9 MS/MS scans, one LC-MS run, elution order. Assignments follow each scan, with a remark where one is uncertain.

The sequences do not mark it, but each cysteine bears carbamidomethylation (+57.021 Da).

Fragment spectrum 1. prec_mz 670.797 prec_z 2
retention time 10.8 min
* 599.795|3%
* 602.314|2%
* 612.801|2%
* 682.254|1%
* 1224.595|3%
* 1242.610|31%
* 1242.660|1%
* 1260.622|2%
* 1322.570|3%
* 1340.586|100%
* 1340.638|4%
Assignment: RTS(ph)QEGPGDSVK
Probability: 0.40
Not ruled out: RT(ph)SQEGPGDSVK, probability 0.20
Measured neutral mass: 1339.579 Da
Identified fragments (best match):
* 1340.586 = parent
* 602.314 = y6
* 682.254 = b5

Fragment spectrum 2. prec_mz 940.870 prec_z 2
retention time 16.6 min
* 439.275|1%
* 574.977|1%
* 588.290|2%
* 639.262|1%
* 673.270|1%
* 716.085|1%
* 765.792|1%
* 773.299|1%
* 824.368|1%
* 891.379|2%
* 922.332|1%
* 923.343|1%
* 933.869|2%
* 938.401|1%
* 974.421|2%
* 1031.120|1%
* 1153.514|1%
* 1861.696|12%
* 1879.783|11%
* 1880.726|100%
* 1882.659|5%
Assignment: GYDRGY(ph)DDRDYYSR
Probability: 0.25
Not ruled out: GYDRGYDDRDY(ph)YSR, probability 0.15; GYDRGYDDRDYY(ph)SR, probability 0.15
Measured neutral mass: 1879.725 Da
Identified fragments (best match):
* 1880.726 = parent
* 974.421 = y7
* 773.299 = y11++

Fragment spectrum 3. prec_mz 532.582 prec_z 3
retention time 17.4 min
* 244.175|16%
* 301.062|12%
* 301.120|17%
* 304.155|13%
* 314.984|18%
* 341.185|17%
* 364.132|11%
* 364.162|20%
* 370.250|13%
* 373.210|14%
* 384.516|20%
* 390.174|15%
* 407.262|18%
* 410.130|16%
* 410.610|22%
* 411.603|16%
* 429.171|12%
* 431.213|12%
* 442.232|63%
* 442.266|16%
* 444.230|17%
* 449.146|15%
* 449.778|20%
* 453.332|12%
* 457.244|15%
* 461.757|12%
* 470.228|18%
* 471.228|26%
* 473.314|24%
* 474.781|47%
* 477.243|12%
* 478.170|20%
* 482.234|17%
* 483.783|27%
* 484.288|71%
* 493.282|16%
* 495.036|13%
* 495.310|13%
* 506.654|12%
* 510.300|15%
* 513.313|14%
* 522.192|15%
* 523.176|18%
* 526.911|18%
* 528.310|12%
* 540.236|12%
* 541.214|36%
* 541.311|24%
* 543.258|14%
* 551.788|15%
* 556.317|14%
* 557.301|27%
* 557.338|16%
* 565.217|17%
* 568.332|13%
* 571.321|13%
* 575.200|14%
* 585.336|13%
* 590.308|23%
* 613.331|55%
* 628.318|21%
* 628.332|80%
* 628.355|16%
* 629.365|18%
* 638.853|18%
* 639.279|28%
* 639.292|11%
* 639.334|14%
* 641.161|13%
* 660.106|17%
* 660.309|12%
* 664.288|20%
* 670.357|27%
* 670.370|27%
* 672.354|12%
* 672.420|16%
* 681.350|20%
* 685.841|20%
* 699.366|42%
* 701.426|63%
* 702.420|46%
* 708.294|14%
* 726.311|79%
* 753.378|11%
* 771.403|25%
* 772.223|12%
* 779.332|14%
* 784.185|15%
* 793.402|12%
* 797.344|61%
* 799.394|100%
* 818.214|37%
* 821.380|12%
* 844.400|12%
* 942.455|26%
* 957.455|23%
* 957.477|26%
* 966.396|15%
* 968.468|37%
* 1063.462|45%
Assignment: KLGAGEGGEASVS(ph)PEK
Probability: 0.99
Cleavages seen: 8 of 15; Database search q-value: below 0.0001; Species: Homo sapiens; Measured neutral mass: 1594.724 Da
Identified fragments:
* 799.394 = b9
* 628.332 = y6-H3PO4
* 726.311 = y6
* 442.232 = y4-H3PO4
* 797.344 = y7
* 613.331 = b7
* 699.366 = y7-H3PO4
* 639.279 = y5
* 670.357 = b8
* 942.455 = y10-H3PO4
* 771.403 = a9
* 541.311 = y5-H3PO4
* 957.455 = b11
* 470.228 = b11-H2O++
* 523.176 = y4-NH3
* 526.911 = parent-NH3+++
* 966.396 = y9-NH3
* 522.192 = y4-H2O
* 390.174 = y7-H2O++
* 556.317 = b6
* 779.332 = y7-H2O
* 373.210 = y3
* 708.294 = y6-H2O
* 585.336 = a7
* 370.250 = b4
* 364.132 = internal VS(ph)P

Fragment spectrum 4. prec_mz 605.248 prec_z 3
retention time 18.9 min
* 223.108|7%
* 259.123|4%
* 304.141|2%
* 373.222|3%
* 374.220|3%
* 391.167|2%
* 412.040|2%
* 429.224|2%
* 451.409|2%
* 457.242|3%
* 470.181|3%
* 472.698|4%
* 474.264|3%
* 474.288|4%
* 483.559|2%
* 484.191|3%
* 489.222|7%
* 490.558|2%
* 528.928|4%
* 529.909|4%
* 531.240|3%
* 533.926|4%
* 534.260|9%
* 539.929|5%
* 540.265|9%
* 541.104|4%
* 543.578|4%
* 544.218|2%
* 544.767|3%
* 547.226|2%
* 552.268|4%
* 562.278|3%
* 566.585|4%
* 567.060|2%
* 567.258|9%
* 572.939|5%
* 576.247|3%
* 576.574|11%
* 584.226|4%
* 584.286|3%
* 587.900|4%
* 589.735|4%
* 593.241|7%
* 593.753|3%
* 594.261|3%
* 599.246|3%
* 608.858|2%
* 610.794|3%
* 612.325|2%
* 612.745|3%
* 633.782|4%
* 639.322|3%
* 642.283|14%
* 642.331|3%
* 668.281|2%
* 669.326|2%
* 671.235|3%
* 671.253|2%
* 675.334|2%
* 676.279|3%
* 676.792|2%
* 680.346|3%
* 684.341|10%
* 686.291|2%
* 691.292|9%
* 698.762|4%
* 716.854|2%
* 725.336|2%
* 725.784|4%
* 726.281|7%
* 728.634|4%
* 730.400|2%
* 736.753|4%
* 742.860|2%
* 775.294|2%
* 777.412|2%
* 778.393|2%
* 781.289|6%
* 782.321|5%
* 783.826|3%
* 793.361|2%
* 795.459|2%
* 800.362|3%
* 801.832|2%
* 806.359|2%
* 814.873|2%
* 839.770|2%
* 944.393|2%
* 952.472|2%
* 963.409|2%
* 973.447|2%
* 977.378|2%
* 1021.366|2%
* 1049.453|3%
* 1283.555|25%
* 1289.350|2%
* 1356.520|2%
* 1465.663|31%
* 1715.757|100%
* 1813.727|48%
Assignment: SYIS(ph)PHSSPSHT(ph)PTR
Probability: 0.35
Not ruled out: SYIS(ph)PHSSPS(ph)HTPTR, probability 0.30; SYIS(ph)PHSS(ph)PSHTPTR, probability 0.25; SYIS(ph)PHS(ph)SPSHTPTR, probability 0.05
Species: Homo sapiens; Measured neutral mass: 1812.722 Da
Identified fragments (best match):
* 1813.727 = parent
* 1465.663 = y13-H3PO4
* 1283.555 = y11
* 642.283 = y11++
* 691.292 = y5
* 223.108 = a2
* 726.281 = y12++ isotope
* 782.321 = y13++
* 725.784 = y12++
* 472.698 = y8-H2O++
* 373.222 = y3
* 544.767 = y10-H3PO4++
* 680.346 = y6-H3PO4
* 484.191 = y12+++
* 599.246 = parent-H2O+++
* 593.753 = y10++
* 470.181 = b8++
* 1049.453 = y9
* 676.792 = y12-H3PO4++
* 777.412 = y7-H3PO4
* 944.393 = y8-H2O
* 814.873 = y14-H3PO4++

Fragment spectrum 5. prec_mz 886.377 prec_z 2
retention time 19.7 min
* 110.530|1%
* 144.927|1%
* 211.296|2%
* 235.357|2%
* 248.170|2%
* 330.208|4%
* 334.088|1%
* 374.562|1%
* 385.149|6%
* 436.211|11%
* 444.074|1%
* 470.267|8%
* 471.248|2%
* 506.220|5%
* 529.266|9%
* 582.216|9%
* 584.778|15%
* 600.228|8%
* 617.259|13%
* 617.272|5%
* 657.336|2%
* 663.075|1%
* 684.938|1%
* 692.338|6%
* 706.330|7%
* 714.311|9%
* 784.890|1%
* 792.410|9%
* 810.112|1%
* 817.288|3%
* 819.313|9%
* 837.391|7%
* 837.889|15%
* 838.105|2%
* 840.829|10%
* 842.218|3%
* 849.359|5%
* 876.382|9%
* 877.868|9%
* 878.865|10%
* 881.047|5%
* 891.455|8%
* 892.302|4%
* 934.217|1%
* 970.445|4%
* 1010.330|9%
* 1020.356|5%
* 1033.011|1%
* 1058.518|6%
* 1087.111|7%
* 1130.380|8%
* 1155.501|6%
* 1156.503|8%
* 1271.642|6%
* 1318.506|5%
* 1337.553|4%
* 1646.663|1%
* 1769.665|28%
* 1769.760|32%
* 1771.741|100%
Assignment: ASESNQPS(ph)PGSTLSSSR
Probability: 0.90
Cleavages seen: 4 of 16; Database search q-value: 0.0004; Species: Homo sapiens; Measured neutral mass: 1770.739 Da
Identified fragments:
* 617.259 = b6
* 436.211 = y4
* 877.868 = parent-NH3++
* 529.266 = y11-H3PO4++
* 714.311 = b7
* 600.228 = b6-NH3
* 1156.503 = y11 isotope
* 891.455 = y9
* 837.391 = parent-H3PO4++
* 1155.501 = y11
* 1318.506 = b13-H2O

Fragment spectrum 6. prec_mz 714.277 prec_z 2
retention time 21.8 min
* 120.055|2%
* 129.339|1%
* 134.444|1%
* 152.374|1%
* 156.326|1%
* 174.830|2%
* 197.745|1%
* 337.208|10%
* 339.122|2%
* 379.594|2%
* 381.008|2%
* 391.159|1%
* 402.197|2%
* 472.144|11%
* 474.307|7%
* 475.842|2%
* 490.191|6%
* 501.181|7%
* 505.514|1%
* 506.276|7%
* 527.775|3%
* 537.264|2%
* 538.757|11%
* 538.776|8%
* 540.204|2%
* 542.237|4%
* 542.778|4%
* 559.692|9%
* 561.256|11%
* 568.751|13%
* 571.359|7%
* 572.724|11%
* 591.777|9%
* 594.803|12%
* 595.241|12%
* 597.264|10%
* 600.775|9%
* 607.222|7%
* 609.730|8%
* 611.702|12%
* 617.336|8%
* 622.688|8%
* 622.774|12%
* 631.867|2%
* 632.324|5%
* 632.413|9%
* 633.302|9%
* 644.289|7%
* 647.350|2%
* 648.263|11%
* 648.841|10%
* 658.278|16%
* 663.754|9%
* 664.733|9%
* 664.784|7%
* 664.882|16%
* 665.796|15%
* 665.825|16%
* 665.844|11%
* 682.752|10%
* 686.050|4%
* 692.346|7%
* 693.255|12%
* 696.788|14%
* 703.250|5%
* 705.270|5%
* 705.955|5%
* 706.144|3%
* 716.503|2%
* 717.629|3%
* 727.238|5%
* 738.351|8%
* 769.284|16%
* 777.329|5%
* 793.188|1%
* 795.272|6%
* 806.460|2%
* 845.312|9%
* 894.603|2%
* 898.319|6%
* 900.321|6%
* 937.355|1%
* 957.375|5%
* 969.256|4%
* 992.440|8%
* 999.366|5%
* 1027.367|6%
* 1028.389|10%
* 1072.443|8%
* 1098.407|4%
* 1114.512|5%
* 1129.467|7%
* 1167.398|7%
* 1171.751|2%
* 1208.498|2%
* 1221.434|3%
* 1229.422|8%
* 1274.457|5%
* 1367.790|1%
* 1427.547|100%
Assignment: TPMAEEYSEY(ph)K
Probability: 0.85
Not ruled out: TPMAEEY(ph)SEYK, probability 0.05
Cleavages seen: 5 of 10; Species: Homo sapiens; Measured neutral mass: 1426.539 Da
Identified fragments (best match):
* 1427.547 = parent
* 769.284 = y5
* 663.754 = y10++
* 501.181 = y3-H2O
* 898.319 = y6
* 1027.367 = y7
* 705.270 = parent-H2O++
* 1098.407 = y8

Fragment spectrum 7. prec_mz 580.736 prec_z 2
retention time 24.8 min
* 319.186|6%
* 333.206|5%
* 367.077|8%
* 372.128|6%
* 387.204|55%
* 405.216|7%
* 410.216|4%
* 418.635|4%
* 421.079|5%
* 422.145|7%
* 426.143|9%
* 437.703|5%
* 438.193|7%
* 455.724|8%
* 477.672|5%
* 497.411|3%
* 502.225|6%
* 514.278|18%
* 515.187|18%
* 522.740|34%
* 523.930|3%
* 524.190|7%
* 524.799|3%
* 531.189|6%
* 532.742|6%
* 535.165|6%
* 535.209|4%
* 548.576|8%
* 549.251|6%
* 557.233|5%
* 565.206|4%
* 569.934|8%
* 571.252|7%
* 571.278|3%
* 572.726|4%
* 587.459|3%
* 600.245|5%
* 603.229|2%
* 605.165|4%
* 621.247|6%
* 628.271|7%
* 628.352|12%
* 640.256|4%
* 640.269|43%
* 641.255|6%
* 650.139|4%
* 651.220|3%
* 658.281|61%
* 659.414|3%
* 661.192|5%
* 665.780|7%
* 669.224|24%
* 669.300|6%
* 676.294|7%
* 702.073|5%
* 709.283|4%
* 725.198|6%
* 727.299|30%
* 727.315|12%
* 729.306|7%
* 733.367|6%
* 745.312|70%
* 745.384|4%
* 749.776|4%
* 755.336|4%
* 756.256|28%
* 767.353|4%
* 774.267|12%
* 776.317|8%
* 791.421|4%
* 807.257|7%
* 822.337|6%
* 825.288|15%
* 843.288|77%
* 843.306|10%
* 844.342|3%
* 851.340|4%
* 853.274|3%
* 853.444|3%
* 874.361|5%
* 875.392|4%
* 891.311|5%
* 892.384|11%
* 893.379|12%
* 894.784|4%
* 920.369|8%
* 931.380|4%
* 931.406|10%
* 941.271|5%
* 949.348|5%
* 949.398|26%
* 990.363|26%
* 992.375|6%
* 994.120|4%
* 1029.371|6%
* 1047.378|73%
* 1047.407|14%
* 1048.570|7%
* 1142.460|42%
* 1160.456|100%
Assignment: LGFSSS(ph)DPDR
Probability: 0.99
Cleavages seen: 7 of 9; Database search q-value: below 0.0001; Species: Homo sapiens; Measured neutral mass: 1159.457 Da
Identified fragments:
* 1160.456 = parent
* 843.288 = y7
* 1047.378 = y9
* 745.312 = y7-H3PO4
* 658.281 = y6-H3PO4
* 387.204 = y3
* 756.256 = y6
* 949.398 = y9-H3PO4
* 990.363 = y8
* 669.224 = y5
* 515.187 = y9-H2O++
* 825.288 = y7-H2O
* 774.267 = b7
* 892.384 = y8-H3PO4
* 524.190 = y9++
* 676.294 = b7-H3PO4
* 422.145 = y7++
* 571.252 = y5-H3PO4
* 405.216 = b4
* 502.225 = y4
* 1029.371 = y9-H2O
* 651.220 = y5-H2O

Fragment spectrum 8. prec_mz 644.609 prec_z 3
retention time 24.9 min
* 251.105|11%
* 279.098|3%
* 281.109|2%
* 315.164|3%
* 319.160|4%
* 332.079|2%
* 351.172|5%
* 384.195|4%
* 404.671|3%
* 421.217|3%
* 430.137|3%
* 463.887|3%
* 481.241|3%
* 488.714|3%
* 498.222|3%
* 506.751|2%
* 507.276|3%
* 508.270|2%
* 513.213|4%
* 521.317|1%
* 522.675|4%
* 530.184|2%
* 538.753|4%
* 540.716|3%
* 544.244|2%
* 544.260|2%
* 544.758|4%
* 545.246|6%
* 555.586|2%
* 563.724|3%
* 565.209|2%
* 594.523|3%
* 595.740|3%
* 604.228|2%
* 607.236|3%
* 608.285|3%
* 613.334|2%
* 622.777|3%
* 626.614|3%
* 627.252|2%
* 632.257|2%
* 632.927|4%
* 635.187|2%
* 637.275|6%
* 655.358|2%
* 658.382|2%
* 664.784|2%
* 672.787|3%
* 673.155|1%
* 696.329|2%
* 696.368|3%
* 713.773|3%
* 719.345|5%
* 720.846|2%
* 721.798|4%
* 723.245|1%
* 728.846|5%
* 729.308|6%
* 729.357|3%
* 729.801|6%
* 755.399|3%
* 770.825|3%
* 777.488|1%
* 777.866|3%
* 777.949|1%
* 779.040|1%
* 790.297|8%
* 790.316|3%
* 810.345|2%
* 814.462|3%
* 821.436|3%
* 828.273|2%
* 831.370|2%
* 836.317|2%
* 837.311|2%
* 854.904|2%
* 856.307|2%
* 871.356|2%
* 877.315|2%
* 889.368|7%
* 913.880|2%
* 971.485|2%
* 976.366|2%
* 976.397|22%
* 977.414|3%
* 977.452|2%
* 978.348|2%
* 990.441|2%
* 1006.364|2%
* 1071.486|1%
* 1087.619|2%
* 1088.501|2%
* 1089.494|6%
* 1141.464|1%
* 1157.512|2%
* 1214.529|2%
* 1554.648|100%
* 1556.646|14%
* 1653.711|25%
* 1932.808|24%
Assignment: DYVPDSY(ph)RHPDAFGGR
Probability: 0.85
Cleavages seen: 6 of 15; Species: Homo sapiens; Measured neutral mass: 1930.805 Da
Identified fragments:
* 1554.648 = y13
* 1653.711 = y14
* 251.105 = a2
* 729.308 = y12++
* 719.345 = y7
* 351.172 = y7-H2O++
* 507.276 = y5
* 607.236 = b9++
* 279.098 = b2
* 506.751 = y9++

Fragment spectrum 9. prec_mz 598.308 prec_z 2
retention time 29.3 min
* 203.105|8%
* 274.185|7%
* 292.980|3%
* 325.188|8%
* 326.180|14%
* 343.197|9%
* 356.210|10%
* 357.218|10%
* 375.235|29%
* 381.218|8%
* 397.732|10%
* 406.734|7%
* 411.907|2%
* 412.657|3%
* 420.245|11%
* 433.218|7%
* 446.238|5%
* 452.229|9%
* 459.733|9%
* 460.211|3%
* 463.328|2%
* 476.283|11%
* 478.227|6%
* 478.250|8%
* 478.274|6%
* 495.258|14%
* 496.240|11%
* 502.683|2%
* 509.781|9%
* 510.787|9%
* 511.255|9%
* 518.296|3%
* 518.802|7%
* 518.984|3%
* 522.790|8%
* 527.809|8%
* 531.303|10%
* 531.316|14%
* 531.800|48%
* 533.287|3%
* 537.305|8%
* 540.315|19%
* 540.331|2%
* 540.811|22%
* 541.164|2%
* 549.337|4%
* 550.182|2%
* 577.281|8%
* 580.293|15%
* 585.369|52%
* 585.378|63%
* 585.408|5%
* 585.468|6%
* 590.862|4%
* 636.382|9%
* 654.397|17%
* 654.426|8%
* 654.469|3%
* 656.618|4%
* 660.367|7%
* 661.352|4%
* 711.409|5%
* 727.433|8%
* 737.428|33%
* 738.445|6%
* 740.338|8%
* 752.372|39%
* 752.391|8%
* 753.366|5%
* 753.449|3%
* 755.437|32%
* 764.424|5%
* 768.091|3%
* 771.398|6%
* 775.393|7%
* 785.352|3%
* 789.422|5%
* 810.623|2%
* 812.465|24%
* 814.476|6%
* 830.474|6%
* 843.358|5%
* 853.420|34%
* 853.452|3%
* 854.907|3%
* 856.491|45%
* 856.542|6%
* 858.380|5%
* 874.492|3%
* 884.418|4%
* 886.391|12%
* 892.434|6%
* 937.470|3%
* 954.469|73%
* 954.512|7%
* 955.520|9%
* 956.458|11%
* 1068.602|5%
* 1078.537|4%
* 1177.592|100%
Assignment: QITTS(ph)PITVR
Probability: 0.99
Cleavages seen: 6 of 9; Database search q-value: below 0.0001; Species: Homo sapiens; Measured neutral mass: 1194.601 Da
Identified fragments:
* 954.469 = y8
* 585.369 = y5
* 856.491 = y8-H3PO4
* 752.372 = y6
* 853.420 = y7
* 755.437 = y7-H3PO4
* 375.235 = y3
* 654.397 = y6-H3PO4
* 343.197 = b3
* 325.188 = b3-H2O
* 274.185 = y2

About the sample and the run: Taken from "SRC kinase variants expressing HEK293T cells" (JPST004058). Source organism: Homo sapiens. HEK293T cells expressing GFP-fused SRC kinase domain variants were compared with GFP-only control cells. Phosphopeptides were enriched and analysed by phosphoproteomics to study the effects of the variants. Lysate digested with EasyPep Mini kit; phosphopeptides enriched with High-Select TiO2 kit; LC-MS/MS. Peptides were produced with trypsin as the protease.